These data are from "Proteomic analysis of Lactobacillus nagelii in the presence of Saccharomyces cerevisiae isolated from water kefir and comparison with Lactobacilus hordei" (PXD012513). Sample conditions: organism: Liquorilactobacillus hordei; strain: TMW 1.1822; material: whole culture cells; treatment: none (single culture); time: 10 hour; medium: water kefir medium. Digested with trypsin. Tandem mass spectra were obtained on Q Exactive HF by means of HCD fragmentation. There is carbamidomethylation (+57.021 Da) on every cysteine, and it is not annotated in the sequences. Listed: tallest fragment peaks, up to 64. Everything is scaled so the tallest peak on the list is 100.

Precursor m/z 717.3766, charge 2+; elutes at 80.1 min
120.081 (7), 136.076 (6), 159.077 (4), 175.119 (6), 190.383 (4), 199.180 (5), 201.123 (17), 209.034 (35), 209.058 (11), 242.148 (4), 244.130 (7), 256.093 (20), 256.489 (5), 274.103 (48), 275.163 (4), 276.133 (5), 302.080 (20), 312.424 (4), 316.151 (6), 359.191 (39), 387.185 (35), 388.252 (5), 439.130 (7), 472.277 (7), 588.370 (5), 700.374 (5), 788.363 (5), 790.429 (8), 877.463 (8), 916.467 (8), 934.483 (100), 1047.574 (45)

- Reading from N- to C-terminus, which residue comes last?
  Residue: lysine (K).

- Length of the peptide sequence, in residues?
  The peptide is 15 residues long.

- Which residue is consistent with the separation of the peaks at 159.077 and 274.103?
  The observed gap, 115.026, agrees with the residue mass of aspartate (D), 115.027.

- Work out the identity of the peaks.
  159.077 (b2), 201.123 (internal SL), 242.148 (internal LAG), 256.093 (b3-H2O), 274.103 (b3), 316.151 (internal SDI), 359.191 (a4), 387.185 (b4), 388.252 (y4), 588.370 (y6), 790.429 (y8), 877.463 (y9), 916.467 (y10-H2O), 934.483 (y10), 1047.574 (y11)

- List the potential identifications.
  ASDILGSSDSLAGLK - almost certain, 99%